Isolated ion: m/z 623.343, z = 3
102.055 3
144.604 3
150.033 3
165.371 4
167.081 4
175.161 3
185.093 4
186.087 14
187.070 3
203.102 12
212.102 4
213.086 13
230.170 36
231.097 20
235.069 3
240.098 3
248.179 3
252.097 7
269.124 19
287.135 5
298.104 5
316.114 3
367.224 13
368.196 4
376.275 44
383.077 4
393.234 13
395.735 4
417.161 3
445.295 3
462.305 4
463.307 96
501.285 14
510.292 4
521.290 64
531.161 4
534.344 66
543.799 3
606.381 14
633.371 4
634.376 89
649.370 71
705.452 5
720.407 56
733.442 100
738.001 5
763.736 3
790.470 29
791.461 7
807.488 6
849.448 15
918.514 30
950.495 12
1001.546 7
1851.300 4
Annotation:
102.055: immonium E
186.087: int. GQ
187.070: int. AD
203.102: int. TE-CO
213.086: int. TE-H2O
230.170: tag ion
231.097: int. TE
269.124: int. GQT-H2O
287.135: int. GQT
298.104: int. EAD-H2O
316.114: int. EAD
376.275: y1
393.234: b1
417.161: int. TEAD
445.295: y2-H2O
463.307: y2
521.290: b2
534.344: y3
606.381: a3
634.376: b3
649.370: y4
705.452: a4
720.407: y5
733.442: b4
790.470: b5
849.448: y6
918.514: b6
950.495: y7
Top hit: (+229.16)-YQIVGQTEADASK(+229.16) 0.99
Modified residues: a TMT 6/10/11-plex tag on the N-terminus and a TMT 6/10/11-plex tag on K13 | Chemical formula: C76[13C]8H136N18[15N]2O27 | Protein: Transcription elongation factor GreA (greA, A0A222EUU8) | Protein's organism: Qipengyuania flava | Neutral mass: 1867.007 Da

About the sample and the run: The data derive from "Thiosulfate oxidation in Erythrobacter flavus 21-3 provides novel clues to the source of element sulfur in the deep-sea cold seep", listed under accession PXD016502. This one is from Qipengyuania flava. The sample: strain: 21-3; genome: CP032228; material: cells; genotype: wild type; medium: 2216E marine broth in artificial seawater. The protein sample was treated with trypsin for digestion. MS/MS on Q Exactive Plus, fragmentation by HCD.